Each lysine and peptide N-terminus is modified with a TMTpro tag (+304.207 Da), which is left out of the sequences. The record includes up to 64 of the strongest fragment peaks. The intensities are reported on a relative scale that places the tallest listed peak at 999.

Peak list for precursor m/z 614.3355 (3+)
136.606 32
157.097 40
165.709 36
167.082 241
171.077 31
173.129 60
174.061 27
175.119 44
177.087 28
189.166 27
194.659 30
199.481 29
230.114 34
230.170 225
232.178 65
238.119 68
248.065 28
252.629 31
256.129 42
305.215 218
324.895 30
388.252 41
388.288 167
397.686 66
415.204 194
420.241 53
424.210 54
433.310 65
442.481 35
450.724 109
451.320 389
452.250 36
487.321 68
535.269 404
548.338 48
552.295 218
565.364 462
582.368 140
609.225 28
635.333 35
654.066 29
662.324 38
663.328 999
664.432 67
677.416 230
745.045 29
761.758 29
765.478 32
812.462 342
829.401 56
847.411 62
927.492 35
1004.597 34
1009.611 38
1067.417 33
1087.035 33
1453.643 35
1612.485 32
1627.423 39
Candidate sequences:
1) DDQPSAASTVNK	99%
Mods: only the fixed ones
Chemical formula: C65[13C]14H131N17[15N]4O28
Precursor error: +1.3 ppm
Explained intensity: 49%
Cleavages seen: 8 of 11
Protein: Rho family-interacting cell polarization regulator 1 (Ripor1, Q4FZU8)
Organism: Rattus norvegicus
Order taken from the database: P4-S5, A6-S8
Fragment ions:
663.328: b3
565.364: y2
535.269: b2
451.320: y1
305.215: tag ion
238.119: internal PSA-H2O
664.432: y3
433.310: y1-H2O
847.411: b5
829.401: b5-H2O
420.241: b1
548.338: y2-NH3
256.129: internal PSA
635.333: a3
230.114: internal SAA
765.478: y4

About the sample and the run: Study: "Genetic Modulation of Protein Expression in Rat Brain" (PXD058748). The specimen is from Rattus norvegicus. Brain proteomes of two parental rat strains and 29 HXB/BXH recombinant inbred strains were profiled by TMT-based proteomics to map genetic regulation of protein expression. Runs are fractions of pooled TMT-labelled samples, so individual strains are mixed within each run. Conditions of this sample: material: whole brain. Digestion enzyme: trypsin. Run on Orbitrap Fusion, fragmented with HCD.